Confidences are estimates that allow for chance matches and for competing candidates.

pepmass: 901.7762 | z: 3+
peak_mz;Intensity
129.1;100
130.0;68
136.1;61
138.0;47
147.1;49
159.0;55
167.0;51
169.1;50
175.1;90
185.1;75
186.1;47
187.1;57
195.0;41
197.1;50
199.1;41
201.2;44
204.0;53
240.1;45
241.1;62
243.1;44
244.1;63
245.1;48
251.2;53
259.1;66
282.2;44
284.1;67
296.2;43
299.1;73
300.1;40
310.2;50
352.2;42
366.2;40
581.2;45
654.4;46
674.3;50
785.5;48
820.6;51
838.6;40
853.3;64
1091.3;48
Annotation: nothing assigned
Candidate: no reliable match

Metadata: The sample is from Mus musculus. The mass spectrometer used for acquisition was Orbitrap Fusion Lumos. Fragments were measured at unit resolution, so match them within 0.5 m/z.